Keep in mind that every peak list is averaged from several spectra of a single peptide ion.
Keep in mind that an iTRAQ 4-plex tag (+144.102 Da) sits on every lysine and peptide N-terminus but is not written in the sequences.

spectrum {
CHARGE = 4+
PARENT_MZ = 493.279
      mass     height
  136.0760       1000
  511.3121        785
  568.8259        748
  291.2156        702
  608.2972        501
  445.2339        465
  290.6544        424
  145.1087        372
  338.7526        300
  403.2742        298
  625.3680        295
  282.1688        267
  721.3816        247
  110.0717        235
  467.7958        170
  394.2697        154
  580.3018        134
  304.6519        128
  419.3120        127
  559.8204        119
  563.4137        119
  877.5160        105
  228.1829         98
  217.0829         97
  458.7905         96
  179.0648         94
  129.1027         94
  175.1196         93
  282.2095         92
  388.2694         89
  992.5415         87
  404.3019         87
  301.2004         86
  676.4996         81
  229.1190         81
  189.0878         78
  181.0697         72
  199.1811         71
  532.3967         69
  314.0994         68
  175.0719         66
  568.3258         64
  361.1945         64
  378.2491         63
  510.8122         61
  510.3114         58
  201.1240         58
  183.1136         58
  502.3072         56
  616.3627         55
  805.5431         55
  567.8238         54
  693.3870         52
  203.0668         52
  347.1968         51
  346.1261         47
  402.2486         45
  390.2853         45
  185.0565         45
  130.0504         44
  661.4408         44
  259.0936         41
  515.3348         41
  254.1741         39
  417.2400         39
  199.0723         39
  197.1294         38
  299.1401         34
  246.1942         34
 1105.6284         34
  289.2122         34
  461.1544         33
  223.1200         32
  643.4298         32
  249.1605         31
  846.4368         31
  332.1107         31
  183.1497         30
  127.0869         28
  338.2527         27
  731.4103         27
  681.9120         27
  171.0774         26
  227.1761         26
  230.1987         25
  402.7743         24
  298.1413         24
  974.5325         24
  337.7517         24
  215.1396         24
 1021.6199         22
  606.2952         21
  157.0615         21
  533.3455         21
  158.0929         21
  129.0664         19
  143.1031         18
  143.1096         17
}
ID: HYYLLDSEELKK (confidence 0.99)
Monoisotopic mass: 1969.0886 Da; Bond coverage: 11 of 11; Residues the ladder does not order: none
Assignments:
110.0717,immonium H
136.0760,immonium Y
145.1087,intact tag
175.0719,internal-DS-CO
185.0565,internal-DS-H2O
189.0878,internal-SE-CO
199.0723,internal-SE-H2O
199.1811,internal-LL-CO
201.1240,internal-LD-CO
203.0668,internal-DS
217.0829,internal-SE
223.1200,b2^2
227.1761,internal-LL
229.1190,internal-LD
254.1741,a1
259.0936,internal-EE
282.1688,b1
282.2095,y2^2
291.2156,y1
304.6519,b3^2
314.0994,internal-DSE-H2O
332.1107,internal-DSE
338.7526,y3^2
346.1261,internal-SEE
361.1945,b4^2
394.2697,y4-H2O^2
403.2742,y4^2
445.2339,b2
458.7905,y5-H2O^2
461.1544,internal-DSEE
467.7958,y5^2
502.3072,y6-H2O^2
511.3121,y6^2
515.3348,internal-ELK
559.8204,y7-H2O^2
563.4137,y2
568.8259,y7^2
580.3018,a3
608.2972,b3
616.3627,y8-H2O^2
625.3680,y8^2
676.4996,y3
681.9120,y9^2
693.3870,a4
721.3816,b4
805.5431,y4
1021.6199,y6

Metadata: Species: Plasmodium falciparum. The fragmentation method was HCD.